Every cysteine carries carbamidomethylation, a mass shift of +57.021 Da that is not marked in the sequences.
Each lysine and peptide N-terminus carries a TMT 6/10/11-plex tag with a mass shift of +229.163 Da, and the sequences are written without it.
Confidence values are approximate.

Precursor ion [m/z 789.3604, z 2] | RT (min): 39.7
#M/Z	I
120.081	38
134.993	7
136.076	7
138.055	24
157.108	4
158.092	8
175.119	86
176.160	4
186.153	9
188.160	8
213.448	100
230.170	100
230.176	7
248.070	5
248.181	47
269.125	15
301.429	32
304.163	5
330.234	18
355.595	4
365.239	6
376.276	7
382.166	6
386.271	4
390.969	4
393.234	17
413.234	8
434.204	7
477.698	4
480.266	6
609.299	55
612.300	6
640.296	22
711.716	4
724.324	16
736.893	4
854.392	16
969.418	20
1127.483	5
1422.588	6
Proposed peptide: YSCVDDSAFER (99%)
Modifications: only the fixed ones
Elemental formula: C64[13C]4H101N16[15N]O24S
Calculated monoisotopic mass: 1576.7031 Da
Error: +2.0 ppm
Share of listed intensity explained: 57%
Bond coverage: 8 of 10
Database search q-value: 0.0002
Source protein: mRNA (2'-O-methyladenosine-N(6)-)-methyltransferase (Pcif1, P59114)
Taxon: Mus musculus
Precursor neutral mass: 1576.706 Da
Order taken from the database: V4-D5, S7-A8
Ion assignments: intact tag 230.170; y1 175.119; y5 609.299; immonium F 120.081; b3 640.296; b6 969.418; b1 393.234; b5 854.392; y6 724.324; y1-NH3 158.092; immonium Y 136.076; y3-NH3 434.204; b2 480.266; a3 612.300; a1 365.239; b8 1127.483; y2 304.163; internal-SC 248.070; y1-H2O 157.108

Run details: The sample was prepared from Mus musculus. Sample details: run type: fraction series; material: hippocampus; time: 12 months of age; extract: RIPA-insoluble fraction (8 M urea, 2% SDS); tmt mix: wild type and N40K transgenic; fraction: 25. Protease: trypsin. Mass spectrometer Q Exactive HF, fragmentation HCD.